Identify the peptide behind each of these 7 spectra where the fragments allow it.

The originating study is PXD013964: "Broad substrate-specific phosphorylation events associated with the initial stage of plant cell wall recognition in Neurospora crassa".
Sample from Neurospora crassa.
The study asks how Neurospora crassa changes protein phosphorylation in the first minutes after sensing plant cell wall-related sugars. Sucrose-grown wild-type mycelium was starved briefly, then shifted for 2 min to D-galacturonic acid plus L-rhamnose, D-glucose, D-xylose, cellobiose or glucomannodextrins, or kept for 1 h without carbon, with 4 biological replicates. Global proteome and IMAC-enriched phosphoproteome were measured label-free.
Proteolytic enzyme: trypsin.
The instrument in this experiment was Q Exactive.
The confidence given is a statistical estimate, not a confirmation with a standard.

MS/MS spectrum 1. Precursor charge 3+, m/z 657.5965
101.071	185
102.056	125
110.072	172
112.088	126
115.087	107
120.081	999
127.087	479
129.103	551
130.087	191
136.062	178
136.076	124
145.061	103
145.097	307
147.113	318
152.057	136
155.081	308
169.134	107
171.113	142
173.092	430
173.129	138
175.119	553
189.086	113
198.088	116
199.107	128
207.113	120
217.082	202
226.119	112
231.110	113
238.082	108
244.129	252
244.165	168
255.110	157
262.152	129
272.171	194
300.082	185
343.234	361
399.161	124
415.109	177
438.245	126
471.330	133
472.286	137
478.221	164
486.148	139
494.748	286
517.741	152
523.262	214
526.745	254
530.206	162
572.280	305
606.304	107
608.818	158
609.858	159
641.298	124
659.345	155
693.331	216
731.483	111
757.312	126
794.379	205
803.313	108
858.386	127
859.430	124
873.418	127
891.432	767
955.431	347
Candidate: SGS[+79.9663]QGMSFGPPTSM[+15.9949]FNSR
ID confidence: 75%
Alternatives: S[+79.9663]GSQGMSFGPPTSM[+15.9949]FNSR, probability 15%; SGSQGMS[+79.9663]FGPPTSM[+15.9949]FNSR, probability 10%
Peaks accounted for (first sequence):
101.071	185	imm Q
102.056	125	?
110.072	172	?
112.088	126	imm R-NH3
115.087	107	?
120.081	999	imm F
127.087	479	?
129.103	551	?
130.087	191	?
136.062	178	?
136.076	124	?
145.061	103	b2
145.097	307	?
147.113	318	?
152.057	136	?
155.081	308	?
169.134	107	?
171.113	142	?
173.092	430	?
173.129	138	?
175.119	553	y1
189.086	113	?
198.088	116	?
199.107	128	?
207.113	120	?
217.082	202	?
226.119	112	?
231.110	113	?
238.082	108	?
244.129	252	?
244.165	168	?
255.110	157	?
262.152	129	y2
272.171	194	?
300.082	185	?
343.234	361	?
399.161	124	b5-H3PO4
415.109	177	?
438.245	126	?
471.330	133	?
472.286	137	?
478.221	164	y8(2+)
486.148	139	?
494.748	286	y9-CH4SO(2+)
517.741	152	y9-H2O(2+)
523.262	214	y4
526.745	254	y9(2+)
530.206	162	b6-H3PO4
572.280	305	?
606.304	107	y5-CH4SO
608.818	158	?
609.858	159	?
641.298	124	?
659.345	155	?
693.331	216	y6-CH4SO
731.483	111	?
757.312	126	?
794.379	205	y7-CH4SO
803.313	108	?
858.386	127	y7
859.430	124	?
873.418	127	?
891.432	767	y8-CH4SO
955.431	347	y8

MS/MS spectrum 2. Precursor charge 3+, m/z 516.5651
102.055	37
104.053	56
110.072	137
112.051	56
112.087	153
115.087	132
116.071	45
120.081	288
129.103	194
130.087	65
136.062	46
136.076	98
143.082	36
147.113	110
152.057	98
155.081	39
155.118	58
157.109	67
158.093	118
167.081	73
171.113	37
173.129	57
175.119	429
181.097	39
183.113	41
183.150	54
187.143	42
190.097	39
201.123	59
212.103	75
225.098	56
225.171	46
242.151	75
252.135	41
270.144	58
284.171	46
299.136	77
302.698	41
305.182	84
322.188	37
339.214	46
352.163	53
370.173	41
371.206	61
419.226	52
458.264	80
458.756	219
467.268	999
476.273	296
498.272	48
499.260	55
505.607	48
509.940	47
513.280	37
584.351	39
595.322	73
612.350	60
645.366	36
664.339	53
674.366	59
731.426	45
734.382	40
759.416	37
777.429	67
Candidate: ISS[+79.9663]ISDMSYLSHK
ID confidence: 40%
Alternatives: ISSIS[+79.9663]DMSYLSHK, probability 30%; IS[+79.9663]SISDMSYLSHK, probability 15%; ISSISDMSY[+79.9663]LSHK, probability 5%
Peaks accounted for (first sequence):
102.055	37	?
104.053	56	imm M
110.072	137	imm H
112.051	56	?
112.087	153	?
115.087	132	?
116.071	45	?
120.081	288	?
129.103	194	y1-H2O
130.087	65	y1-NH3
136.062	46	?
136.076	98	imm Y
143.082	36	?
147.113	110	y1
152.057	98	?
155.081	39	?
155.118	58	?
157.109	67	?
158.093	118	?
167.081	73	?
171.113	37	?
173.129	57	a2
175.119	429	?
181.097	39	?
183.113	41	b2-H2O
183.150	54	?
187.143	42	?
190.097	39	?
201.123	59	b2
212.103	75	?
225.098	56	?
225.171	46	?
242.151	75	?
252.135	41	?
270.144	58	b3-H3PO4
284.171	46	y2
299.136	77	?
302.698	41	?
305.182	84	?
322.188	37	?
339.214	46	?
352.163	53	?
370.173	41	?
371.206	61	y3
419.226	52	?
458.264	80	?
458.756	219	?
467.268	999	?
476.273	296	?
498.272	48	?
499.260	55	?
505.607	48	?
509.940	47	?
513.280	37	?
584.351	39	?
595.322	73	?
612.350	60	?
645.366	36	?
664.339	53	?
674.366	59	?
731.426	45	?
734.382	40	y6
759.416	37	?
777.429	67	?

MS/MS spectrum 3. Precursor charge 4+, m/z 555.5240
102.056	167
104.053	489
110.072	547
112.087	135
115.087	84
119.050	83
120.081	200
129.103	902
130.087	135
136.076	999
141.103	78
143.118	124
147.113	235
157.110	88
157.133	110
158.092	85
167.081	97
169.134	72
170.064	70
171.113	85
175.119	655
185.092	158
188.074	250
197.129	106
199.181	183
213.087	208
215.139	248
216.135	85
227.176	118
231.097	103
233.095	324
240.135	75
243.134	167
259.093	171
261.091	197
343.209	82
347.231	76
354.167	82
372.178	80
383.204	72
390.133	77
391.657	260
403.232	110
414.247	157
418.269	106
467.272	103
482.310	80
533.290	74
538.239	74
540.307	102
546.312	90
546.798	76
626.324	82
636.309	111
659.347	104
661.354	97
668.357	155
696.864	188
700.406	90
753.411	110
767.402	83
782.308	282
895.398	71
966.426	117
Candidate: MEELLLAISRES[+79.9663]PHDASLK
ID confidence: 85%
Alternatives: MEELLLAIS[+79.9663]RESPHDASLK, probability 15%
Peaks accounted for (first sequence):
102.056	167	imm E
104.053	489	imm M
110.072	547	imm H
112.087	135	imm R-NH3
115.087	84	?
119.050	83	?
120.081	200	?
129.103	902	y1-H2O
130.087	135	y1-NH3
136.076	999	?
141.103	78	?
143.118	124	?
147.113	235	y1
157.110	88	?
157.133	110	?
158.092	85	?
167.081	97	?
169.134	72	?
170.064	70	?
171.113	85	?
175.119	655	?
185.092	158	?
188.074	250	?
197.129	106	?
199.181	183	?
213.087	208	?
215.139	248	?
216.135	85	?
227.176	118	?
231.097	103	?
233.095	324	a2
240.135	75	?
243.134	167	?
259.093	171	?
261.091	197	b2
343.209	82	?
347.231	76	y3
354.167	82	int. EEL-H2O
372.178	80	int. EEL
383.204	72	?
390.133	77	b3
391.657	260	?
403.232	110	?
414.247	157	?
418.269	106	y4
467.272	103	?
482.310	80	?
533.290	74	y5
538.239	74	?
540.307	102	?
546.312	90	?
546.798	76	?
626.324	82	?
636.309	111	?
659.347	104	?
661.354	97	y12-H3PO4(2+)
668.357	155	?
696.864	188	y13-H3PO4(2+)
700.406	90	?
753.411	110	y14-H3PO4(2+)
767.402	83	y7
782.308	282	?
895.398	71	?
966.426	117	?

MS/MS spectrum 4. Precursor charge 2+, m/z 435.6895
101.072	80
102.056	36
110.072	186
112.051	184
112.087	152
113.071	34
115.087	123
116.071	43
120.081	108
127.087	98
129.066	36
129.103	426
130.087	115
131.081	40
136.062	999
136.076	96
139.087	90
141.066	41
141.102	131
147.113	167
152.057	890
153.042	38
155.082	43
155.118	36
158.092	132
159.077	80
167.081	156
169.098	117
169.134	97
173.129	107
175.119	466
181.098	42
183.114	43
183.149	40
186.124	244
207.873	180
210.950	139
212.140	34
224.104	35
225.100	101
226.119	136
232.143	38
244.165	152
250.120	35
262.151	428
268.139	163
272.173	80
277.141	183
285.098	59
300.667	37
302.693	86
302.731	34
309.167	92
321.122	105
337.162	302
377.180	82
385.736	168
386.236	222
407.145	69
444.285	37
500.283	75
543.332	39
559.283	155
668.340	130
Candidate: KPESS[+79.9663]SR
ID confidence: 50%
Alternatives: KPES[+79.9663]SSR, probability 30%
Peaks accounted for (first sequence):
101.072	80	?
102.056	36	imm E
110.072	186	?
112.051	184	?
112.087	152	imm R-NH3
113.071	34	?
115.087	123	?
116.071	43	?
120.081	108	?
127.087	98	?
129.066	36	?
129.103	426	?
130.087	115	?
131.081	40	?
136.062	999	?
136.076	96	?
139.087	90	?
141.066	41	?
141.102	131	?
147.113	167	?
152.057	890	?
153.042	38	?
155.082	43	?
155.118	36	?
158.092	132	y1-NH3
159.077	80	?
167.081	156	?
169.098	117	?
169.134	97	?
173.129	107	?
175.119	466	y1
181.098	42	?
183.114	43	?
183.149	40	?
186.124	244	?
207.873	180	?
210.950	139	?
212.140	34	?
224.104	35	?
225.100	101	?
226.119	136	?
232.143	38	?
244.165	152	?
250.120	35	?
262.151	428	y2
268.139	163	?
272.173	80	?
277.141	183	?
285.098	59	?
300.667	37	?
302.693	86	?
302.731	34	?
309.167	92	?
321.122	105	?
337.162	302	?
377.180	82	?
385.736	168	?
386.236	222	?
407.145	69	?
444.285	37	?
500.283	75	?
543.332	39	?
559.283	155	?
668.340	130	?

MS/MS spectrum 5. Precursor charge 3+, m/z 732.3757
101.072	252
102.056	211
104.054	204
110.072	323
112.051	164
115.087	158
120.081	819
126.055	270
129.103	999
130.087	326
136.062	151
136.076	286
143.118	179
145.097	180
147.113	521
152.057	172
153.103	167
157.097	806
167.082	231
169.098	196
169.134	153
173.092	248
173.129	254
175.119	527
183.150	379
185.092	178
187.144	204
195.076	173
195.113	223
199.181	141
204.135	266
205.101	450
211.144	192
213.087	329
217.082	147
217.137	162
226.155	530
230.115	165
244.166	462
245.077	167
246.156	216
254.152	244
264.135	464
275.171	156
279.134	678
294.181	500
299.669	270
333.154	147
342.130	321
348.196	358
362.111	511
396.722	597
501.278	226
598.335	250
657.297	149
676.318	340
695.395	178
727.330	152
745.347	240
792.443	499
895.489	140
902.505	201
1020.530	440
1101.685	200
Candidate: RVSVAT[+79.9663]PPSSIPMPPPPTGAR
ID confidence: 55%
Alternatives: RVS[+79.9663]VATPPSSIPMPPPPTGAR, probability 25%; RVSVATPPSS[+79.9663]IPMPPPPTGAR, probability 5%
Peaks accounted for (first sequence):
101.072	252	?
102.056	211	?
104.054	204	imm M
110.072	323	?
112.051	164	?
115.087	158	?
120.081	819	b2-NH3(2+)
126.055	270	?
129.103	999	?
130.087	326	?
136.062	151	?
136.076	286	?
143.118	179	?
145.097	180	?
147.113	521	?
152.057	172	?
153.103	167	?
157.097	806	?
167.082	231	?
169.098	196	?
169.134	153	?
173.092	248	?
173.129	254	?
175.119	527	y1
183.150	379	?
185.092	178	?
187.144	204	?
195.076	173	?
195.113	223	?
199.181	141	?
204.135	266	?
205.101	450	?
211.144	192	?
213.087	329	?
217.082	147	?
217.137	162	?
226.155	530	?
230.115	165	int. TGA
244.166	462	?
245.077	167	?
246.156	216	y2
254.152	244	?
264.135	464	?
275.171	156	?
279.134	678	?
294.181	500	?
299.669	270	y6(2+)
333.154	147	?
342.130	321	?
348.196	358	y7(2+)
362.111	511	?
396.722	597	y8(2+)
501.278	226	y5
598.335	250	y6
657.297	149	?
676.318	340	b6-H2O
695.395	178	?
727.330	152	?
745.347	240	?
792.443	499	y8
895.489	140	?
902.505	201	?
1020.530	440	y10
1101.685	200	?

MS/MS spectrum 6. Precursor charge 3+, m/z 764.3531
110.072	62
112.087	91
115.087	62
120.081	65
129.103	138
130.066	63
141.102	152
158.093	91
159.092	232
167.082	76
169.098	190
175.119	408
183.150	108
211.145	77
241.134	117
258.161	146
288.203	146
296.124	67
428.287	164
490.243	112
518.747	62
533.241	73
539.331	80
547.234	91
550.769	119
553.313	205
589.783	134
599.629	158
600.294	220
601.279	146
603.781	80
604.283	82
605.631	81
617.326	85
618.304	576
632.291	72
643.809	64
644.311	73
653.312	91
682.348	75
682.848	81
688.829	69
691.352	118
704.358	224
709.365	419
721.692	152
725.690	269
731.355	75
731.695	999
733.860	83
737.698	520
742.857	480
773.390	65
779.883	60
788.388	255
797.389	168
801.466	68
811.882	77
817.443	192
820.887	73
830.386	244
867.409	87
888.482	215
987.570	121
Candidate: APIDRSS[+79.9663]PTWGGRPDQPMSR
ID confidence: 85%
Alternatives: APIDRS[+79.9663]SPTWGGRPDQPMSR, probability 5%
Peaks accounted for (first sequence):
110.072	62	?
112.087	91	imm R-NH3
115.087	62	?
120.081	65	?
129.103	138	?
130.066	63	?
141.102	152	a2
158.093	91	y1-NH3
159.092	232	imm W
167.082	76	?
169.098	190	b2
175.119	408	y1
183.150	108	int. PI-CO
211.145	77	int. PI
241.134	117	?
258.161	146	?
288.203	146	?
296.124	67	?
428.287	164	?
490.243	112	y4
518.747	62	?
533.241	73	?
539.331	80	?
547.234	91	?
550.769	119	y10(2+)
553.313	205	b5
589.783	134	?
599.629	158	?
600.294	220	y5-H2O
601.279	146	y5-NH3
603.781	80	?
604.283	82	?
605.631	81	?
617.326	85	?
618.304	576	y5
632.291	72	?
643.809	64	y11(2+)
644.311	73	y11(2+) iso1
653.312	91	?
682.348	75	b13-H3PO4(2+)
682.848	81	b13-H3PO4(2+) iso1
688.829	69	?
691.352	118	?
704.358	224	?
709.365	419	b7-H3PO4
721.692	152	?
725.690	269	?
731.355	75	?
731.695	999	precursor-H3PO4(3+)
733.860	83	y13-H2O(2+)
737.698	520	?
742.857	480	y13(2+)
773.390	65	?
779.883	60	?
788.388	255	b15-H3PO4(2+)
797.389	168	?
801.466	68	?
811.882	77	?
817.443	192	?
820.887	73	y15-H3PO4(2+)
830.386	244	y7
867.409	87	?
888.482	215	?
987.570	121	?

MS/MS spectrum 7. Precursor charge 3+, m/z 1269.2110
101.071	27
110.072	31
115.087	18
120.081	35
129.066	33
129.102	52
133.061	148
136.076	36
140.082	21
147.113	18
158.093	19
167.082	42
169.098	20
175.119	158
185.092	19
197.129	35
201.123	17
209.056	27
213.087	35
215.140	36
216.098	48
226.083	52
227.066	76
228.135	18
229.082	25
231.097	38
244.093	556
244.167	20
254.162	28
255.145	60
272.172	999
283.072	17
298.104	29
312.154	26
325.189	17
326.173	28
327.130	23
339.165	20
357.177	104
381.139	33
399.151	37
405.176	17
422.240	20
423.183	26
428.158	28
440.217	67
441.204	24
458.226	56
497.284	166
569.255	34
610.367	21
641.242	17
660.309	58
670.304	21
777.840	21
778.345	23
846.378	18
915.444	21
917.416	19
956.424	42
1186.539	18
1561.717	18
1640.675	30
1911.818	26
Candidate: DQLTETNLEQVADDSHPPETETAAS[+79.9663]EAADSWDPR
ID confidence: 60%
Alternatives: DQLTETNLEQVADDSHPPETET[+79.9663]AASEAADSWDPR, probability 15%; DQLTETNLEQVADDSHPPET[+79.9663]ETAASEAADSWDPR, probability 10%
Peaks accounted for (first sequence):
101.071	27	imm Q
110.072	31	imm H
115.087	18	?
120.081	35	?
129.066	33	?
129.102	52	?
133.061	148	?
136.076	36	?
140.082	21	?
147.113	18	?
158.093	19	y1-NH3
167.082	42	?
169.098	20	?
175.119	158	y1
185.092	19	int. DP-CO
197.129	35	int. LT-H2O
201.123	17	?
209.056	27	?
213.087	35	int. DP
215.140	36	int. LT
216.098	48	a2
226.083	52	b2-H2O
227.066	76	b2-NH3
228.135	18	int. NL
229.082	25	?
231.097	38	int. TE
244.093	556	b2
244.167	20	?
254.162	28	y2-H2O
255.145	60	y2-NH3
272.172	999	y2
283.072	17	?
298.104	29	?
312.154	26	?
325.189	17	?
326.173	28	?
327.130	23	?
339.165	20	b3-H2O
357.177	104	b3
381.139	33	?
399.151	37	?
405.176	17	?
422.240	20	?
423.183	26	?
428.158	28	?
440.217	67	b4-H2O
441.204	24	?
458.226	56	b4
497.284	166	?
569.255	34	b5-H2O
610.367	21	?
641.242	17	?
660.309	58	y5
670.304	21	b6-H2O
777.840	21	?
778.345	23	?
846.378	18	y7
915.444	21	b8
917.416	19	y8
956.424	42	y18-H3PO4(2+)
1186.539	18	?
1561.717	18	?
1640.675	30	?
1911.818	26	?